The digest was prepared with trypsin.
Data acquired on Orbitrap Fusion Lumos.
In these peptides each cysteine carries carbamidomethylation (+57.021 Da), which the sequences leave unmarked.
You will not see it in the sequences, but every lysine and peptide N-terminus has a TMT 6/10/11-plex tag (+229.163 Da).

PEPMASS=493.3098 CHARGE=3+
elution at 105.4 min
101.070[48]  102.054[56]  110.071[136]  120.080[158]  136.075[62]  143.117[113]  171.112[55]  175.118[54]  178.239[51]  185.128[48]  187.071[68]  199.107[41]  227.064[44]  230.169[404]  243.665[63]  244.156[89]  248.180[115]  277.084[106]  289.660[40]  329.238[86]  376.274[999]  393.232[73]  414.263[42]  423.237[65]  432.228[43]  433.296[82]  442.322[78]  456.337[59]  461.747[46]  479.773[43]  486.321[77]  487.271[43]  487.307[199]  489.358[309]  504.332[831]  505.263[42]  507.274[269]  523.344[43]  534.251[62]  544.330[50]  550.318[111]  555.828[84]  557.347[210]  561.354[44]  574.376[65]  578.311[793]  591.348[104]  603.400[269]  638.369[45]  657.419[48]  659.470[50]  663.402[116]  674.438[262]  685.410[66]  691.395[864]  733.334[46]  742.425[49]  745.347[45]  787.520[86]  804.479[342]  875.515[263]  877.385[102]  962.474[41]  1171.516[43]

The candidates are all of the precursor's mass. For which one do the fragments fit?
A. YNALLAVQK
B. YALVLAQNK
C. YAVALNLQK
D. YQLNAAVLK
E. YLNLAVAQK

Chosen: A (YNALLAVQK). Matched b and y ions stand at 12 for A, 2 for B, 3 for C, 4 for D and 5 for E.

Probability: 99%
Ion assignments:
y_1 376.27
b_4 691.40
y_2 504.33
b_3 578.31
tag ion 230.17
b_5 804.48
y_3 603.40
b_2 507.27
b_6 875.52
y_4 674.44
precursor-H2O+++ 487.31
a_4 663.40
int AV-CO 143.12
a_3 550.32
y_2-NH3++ 244.16
y_5 787.52
y_7++ 486.32
b_1 393.23
imm(Y) 136.08
int AV 171.11
imm(Q) 101.07
int AL 185.13